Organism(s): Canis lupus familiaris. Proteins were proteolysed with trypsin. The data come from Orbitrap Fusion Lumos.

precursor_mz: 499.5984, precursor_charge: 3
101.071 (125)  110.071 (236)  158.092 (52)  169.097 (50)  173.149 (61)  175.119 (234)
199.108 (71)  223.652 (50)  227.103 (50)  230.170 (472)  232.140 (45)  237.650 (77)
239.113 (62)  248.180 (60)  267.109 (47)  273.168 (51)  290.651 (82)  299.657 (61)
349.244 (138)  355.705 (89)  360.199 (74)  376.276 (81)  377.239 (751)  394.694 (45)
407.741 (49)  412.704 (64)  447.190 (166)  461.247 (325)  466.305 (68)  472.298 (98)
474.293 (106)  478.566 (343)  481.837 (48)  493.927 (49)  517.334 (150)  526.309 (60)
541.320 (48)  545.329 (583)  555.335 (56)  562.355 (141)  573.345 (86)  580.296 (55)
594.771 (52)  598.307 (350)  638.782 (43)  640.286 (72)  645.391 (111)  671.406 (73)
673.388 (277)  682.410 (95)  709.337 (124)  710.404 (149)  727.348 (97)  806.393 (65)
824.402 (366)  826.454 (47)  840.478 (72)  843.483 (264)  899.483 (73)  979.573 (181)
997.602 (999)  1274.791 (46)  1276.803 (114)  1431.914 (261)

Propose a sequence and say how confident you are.
[TMT6plex]-FPAQPEHTQGR
Estimated probability: 0.99
Close rivals: none in contention

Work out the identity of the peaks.
101.071 = Q immonium; 110.071 = H immonium; 158.092 = y1-NH3+; 169.097 = int PA; 175.119 = y1+; 199.108 = int PE-CO; 227.103 = int PE; 230.170 = whole tag; 232.140 = y2+; 239.113 = int HT; 267.109 = int EH; 290.651 = y5-H2O++; 299.657 = y5++; 349.244 = a1+; 360.199 = y3+; 377.239 = b1+; 412.704 = y7++; 461.247 = y4+; 474.293 = b2+; 493.927 = parent-NH3+++; 517.334 = a3+; 545.329 = b3+; 580.296 = y5-H2O+; 598.307 = y5+; 645.391 = a4+; 673.388 = b4+; 709.337 = y6-H2O+; 727.348 = y6+; 806.393 = y7-H2O+; 824.402 = y7+; 899.483 = b6+

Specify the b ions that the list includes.
b1, b2, b3, b4 and b6.

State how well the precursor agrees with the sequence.
Since the calculated m/z is 499.5984, the error works out to -0.1 ppm.

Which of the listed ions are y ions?
y1, y2, y3, y4, y5, y6 and y7.